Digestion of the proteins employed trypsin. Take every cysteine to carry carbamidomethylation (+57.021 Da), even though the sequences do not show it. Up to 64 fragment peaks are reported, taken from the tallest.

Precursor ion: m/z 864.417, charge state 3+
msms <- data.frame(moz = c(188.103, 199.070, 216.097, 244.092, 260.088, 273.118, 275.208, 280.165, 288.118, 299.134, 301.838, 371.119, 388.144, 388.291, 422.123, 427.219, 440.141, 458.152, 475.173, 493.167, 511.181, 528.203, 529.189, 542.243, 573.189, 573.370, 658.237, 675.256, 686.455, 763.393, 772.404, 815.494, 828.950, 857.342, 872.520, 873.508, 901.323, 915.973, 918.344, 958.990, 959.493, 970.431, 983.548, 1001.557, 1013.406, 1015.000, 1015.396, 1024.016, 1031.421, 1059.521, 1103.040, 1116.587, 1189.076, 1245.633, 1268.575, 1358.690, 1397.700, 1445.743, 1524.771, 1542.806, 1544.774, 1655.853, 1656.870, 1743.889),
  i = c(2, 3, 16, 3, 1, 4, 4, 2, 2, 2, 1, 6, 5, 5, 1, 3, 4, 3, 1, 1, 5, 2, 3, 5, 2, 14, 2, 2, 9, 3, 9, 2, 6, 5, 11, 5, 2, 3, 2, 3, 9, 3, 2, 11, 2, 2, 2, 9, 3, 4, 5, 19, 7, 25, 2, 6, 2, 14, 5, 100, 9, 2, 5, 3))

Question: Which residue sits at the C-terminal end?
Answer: That is lysine (K).

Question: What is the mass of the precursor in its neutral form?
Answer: By the relation M = (m/z − 1.00728) × 3, M is 2590.229 Da.

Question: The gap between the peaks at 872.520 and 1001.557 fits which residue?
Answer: Observed difference: 129.037. Matching residue: glutamate (E). Residue mass: 129.043.

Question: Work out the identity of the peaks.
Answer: 275.21 is y2 | 388.29 is y3 | 573.37 is y5 | 686.46 is y6 | 815.49 is y7 | 872.52 is y8 | 1001.56 is y9 | 1116.59 is y10 | 1245.63 is y11 | 1445.74 is y13 | 1542.81 is y14 | 958.99 is y18²⁺ | 216.10 is b2 | 273.12 is b3 | 388.14 is b4 | 475.17 is b5 | 675.26 is b7 | 983.55 is y9-H2O | 1524.77 is y14-H2O | 763.39 is y14-NH3²⁺ | 1015.00 is y19-NH3²⁺ | 199.07 is b2-NH3 | 371.12 is b4-NH3 | 458.15 is b5-NH3 | 528.20 is b6-H2O | 529.19 is b6-NH3 | 658.24 is b7-NH3 | 918.34 is b10-H2O | 1031.42 is b11-H2O | 188.10 is a2 | 260.09 is int. GDS | 288.12 is int. SAE | 427.22 is int. PSLE | 542.24 is int. PSLED

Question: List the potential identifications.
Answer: TNGDSAESSSLPSLEDEGEIGQLKK
Certainty: high, 99%

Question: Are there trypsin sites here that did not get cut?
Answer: The peptide has 1, after K24.

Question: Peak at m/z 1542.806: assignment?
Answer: The signal at m/z 1542.806 is annotated y14: the last 14 residues (PSLEDEGEIGQLKK), charge 1+.

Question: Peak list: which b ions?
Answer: b2, b3, b4, b5 and b7.

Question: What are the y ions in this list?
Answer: y2, y3, y5, y6, y7, y8, y9, y10, y11, y13, y14 and y18.